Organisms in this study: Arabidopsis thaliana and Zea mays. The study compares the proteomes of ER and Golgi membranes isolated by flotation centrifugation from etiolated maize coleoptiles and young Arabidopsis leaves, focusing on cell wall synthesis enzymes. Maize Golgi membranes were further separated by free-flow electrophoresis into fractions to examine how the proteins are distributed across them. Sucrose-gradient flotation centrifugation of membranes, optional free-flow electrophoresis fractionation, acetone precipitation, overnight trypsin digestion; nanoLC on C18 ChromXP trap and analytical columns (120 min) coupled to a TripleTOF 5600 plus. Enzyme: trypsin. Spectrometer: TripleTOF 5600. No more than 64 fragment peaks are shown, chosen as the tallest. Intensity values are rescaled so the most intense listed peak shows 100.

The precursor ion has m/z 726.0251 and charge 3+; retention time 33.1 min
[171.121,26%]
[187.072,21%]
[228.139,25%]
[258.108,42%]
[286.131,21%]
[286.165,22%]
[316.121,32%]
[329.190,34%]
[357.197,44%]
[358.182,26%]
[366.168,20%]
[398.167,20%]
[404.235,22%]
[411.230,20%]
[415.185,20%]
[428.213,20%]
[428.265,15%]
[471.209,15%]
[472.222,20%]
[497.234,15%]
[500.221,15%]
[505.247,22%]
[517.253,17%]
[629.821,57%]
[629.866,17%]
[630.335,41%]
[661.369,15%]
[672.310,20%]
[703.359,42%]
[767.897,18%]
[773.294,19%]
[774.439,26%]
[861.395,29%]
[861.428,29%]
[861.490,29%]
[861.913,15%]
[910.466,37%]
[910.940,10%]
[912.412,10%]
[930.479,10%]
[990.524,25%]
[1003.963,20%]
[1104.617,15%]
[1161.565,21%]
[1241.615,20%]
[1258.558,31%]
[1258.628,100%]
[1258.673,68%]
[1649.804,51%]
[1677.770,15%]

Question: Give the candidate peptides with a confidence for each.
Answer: VAGEVADEFPGNESIKEAASR, 0.99

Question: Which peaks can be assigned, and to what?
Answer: 404.235: y4, 661.369: y6, 774.439: y7, 861.490: y8, 990.524: y9, 1104.617: y10, 1161.565: y11, 1258.628: y12, 629.821: y12^2, 703.359: y13^2, 767.897: y14^2, 1649.804: y15, 910.466: y17^2, 171.121: b2, 228.139: b3, 1241.615: y12-17, 258.108: AGE internal, 316.121: ADE internal, 329.190: KEA internal, 398.167: PGNE internal, 415.185: EVAD internal

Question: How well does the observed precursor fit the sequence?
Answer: Error in ppm: +4.2 (calculated m/z 726.0221).

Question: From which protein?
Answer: Uncharacterized protein (ZEAMMB73_Zm00001d003494, A0A1D6E9G7, Zea mays), residues 182 to 202 (other genes whose proteins hold it: 2).

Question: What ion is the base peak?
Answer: The peak at m/z 1258.628 is y12: the last 12 residues (PGNESIKEAASR), charge 1+.